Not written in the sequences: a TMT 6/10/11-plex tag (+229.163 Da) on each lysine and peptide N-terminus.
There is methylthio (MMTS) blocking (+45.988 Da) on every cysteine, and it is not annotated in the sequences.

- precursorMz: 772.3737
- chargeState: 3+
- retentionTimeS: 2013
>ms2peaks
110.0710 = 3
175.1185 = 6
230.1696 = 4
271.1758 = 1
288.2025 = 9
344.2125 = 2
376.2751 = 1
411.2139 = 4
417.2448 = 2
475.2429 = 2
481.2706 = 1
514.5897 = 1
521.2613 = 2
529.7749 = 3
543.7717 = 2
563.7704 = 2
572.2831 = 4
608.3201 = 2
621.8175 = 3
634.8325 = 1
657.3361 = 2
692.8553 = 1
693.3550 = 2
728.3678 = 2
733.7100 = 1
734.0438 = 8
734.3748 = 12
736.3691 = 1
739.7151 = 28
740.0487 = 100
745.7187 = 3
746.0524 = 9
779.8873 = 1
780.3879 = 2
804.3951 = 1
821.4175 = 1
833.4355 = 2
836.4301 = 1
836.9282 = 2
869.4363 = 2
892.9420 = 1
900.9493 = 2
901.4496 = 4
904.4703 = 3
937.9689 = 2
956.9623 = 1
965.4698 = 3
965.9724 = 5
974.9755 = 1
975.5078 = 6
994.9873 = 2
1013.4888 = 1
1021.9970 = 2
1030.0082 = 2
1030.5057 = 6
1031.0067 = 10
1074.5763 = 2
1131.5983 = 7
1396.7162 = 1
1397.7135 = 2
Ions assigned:
175.1185 → y1
288.2025 → y2
417.2448 → y3
833.4355 → y7
904.4703 → y8
975.5078 → y9
1074.5763 → y10
1131.5983 → y11
634.8325 → y12^2
1396.7162 → y13
344.2125 → b1
481.2706 → b2
271.1758 → y2-NH3
821.4175 → b5-H3PO4
411.2139 → b5-H3PO4^2
475.2429 → b6-H3PO4^2
543.7717 → b7-H3PO4^2
572.2831 → b8-H3PO4^2
621.8175 → b9-H3PO4^2
657.3361 → b10-H3PO4^2
692.8553 → b11-H3PO4^2
736.3691 → b12-H3PO4^2
779.8873 → b13-H3PO4^2
836.4301 → b14-H3PO4^2
900.9493 → b15-H3PO4^2
965.4698 → b16-H3PO4^2
739.7151 → precursor-H3PO4^3
110.0710 → Imm-H
230.1696 → cleaved tag
693.3550 → b11-H3PO4^2 isotope
780.3879 → b13-H3PO4^2 isotope
836.9282 → b14-H3PO4^2 isotope
965.9724 → b16-H3PO4^2 isotope
1397.7135 → y13 isotope
Possible sequences:
#1 NHS[Phospho]RDQHGVAASSLEELR | confident, 99%
Mods: phosphorylation on S3
Theoretical neutral mass: 2314.1018 Da
Explained intensity: 40%
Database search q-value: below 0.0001
Taxon: Mus musculus
Precursor neutral mass: 2314.099 Da

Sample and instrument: Sample source (organism): Mus musculus. For digestion, trypsin was used. These spectra were measured on Orbitrap Fusion Lumos.